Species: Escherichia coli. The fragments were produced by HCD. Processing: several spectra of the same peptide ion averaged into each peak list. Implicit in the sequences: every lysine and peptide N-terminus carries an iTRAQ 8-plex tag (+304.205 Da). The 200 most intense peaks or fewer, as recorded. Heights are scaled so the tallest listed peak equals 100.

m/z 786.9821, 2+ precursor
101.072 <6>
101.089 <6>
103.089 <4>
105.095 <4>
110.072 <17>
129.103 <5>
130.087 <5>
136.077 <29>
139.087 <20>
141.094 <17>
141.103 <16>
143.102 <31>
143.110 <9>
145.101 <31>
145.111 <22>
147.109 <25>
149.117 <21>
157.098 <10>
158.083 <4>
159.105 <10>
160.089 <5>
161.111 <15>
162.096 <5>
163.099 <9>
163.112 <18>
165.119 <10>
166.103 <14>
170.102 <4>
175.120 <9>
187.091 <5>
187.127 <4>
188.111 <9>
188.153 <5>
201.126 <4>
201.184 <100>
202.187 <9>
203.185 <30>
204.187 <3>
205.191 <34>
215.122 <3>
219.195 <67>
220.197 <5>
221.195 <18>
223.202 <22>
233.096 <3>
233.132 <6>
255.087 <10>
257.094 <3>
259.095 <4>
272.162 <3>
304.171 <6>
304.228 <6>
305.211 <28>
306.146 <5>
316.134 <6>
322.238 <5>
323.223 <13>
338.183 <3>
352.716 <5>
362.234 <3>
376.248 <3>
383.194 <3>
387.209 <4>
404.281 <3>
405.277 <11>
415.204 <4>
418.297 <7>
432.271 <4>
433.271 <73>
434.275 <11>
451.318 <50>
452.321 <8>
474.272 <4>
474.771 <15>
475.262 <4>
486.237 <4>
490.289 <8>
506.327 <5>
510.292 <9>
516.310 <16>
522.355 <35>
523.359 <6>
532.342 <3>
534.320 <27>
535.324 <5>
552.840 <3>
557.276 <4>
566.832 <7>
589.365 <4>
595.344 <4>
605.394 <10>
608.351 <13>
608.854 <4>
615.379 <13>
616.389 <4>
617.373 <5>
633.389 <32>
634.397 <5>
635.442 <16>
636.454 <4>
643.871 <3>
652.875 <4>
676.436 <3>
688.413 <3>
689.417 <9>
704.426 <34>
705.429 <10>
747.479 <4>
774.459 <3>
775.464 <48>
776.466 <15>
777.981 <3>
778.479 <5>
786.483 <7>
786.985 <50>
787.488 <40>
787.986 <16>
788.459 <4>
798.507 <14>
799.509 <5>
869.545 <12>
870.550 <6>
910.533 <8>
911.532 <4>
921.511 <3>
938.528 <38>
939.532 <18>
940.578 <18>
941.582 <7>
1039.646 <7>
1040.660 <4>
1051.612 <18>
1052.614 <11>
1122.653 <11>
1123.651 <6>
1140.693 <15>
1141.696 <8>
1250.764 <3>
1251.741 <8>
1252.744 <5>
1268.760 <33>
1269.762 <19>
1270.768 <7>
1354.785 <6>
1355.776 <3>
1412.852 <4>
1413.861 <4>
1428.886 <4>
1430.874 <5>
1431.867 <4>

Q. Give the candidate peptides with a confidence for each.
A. QTVAAYIAK [0.99]

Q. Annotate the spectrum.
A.
433.271	b1
451.318	y1
786.985	prec²⁺
775.464	b5
787.488	prec²⁺ M+1
938.528	b6
522.355	y2
704.426	b4
633.389	b3
136.077	immonium Y
305.211	cleaved tag
534.320	b2
940.578	y6
939.532	b6 M+1
1051.612	b7
787.986	prec²⁺ M+2
516.310	b2-H2O
635.442	y3
776.466	b5 M+1
1140.693	y8
798.507	y4
615.379	b3-H2O
869.545	y5
1052.614	b7 M+1
1122.653	b8
405.277	a1
434.275	b1 M+1
605.394	a3
705.429	b4 M+1
910.533	a6
1141.696	y8 M+1
452.321	y1 M+1
941.582	y6 M+1
1039.646	y7
523.359	y2 M+1
1123.651	b8 M+1
101.072	immonium Q
870.550	y5 M+1
778.479	prec-NH3²⁺
506.327	a2
535.324	b2 M+1
634.397	b3 M+1
799.509	y4 M+1
306.146	internal AAY
911.532	a6 M+1
616.389	b3-H2O M+1
747.479	a5
636.454	y3 M+1
1040.660	y7 M+1
272.162	internal TVA
921.511	b6-NH3
676.436	a4
777.981	prec-H2O²⁺

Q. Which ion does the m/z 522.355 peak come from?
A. At m/z 522.355: y2, corresponding to the last 2 residues (AK), charge 1+.

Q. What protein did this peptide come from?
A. Pyruvate dehydrogenase [ubiquinone] (poxB, P07003), residues 3 to 11.

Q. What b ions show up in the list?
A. b1, b2, b3, b4, b5, b6, b7 and b8.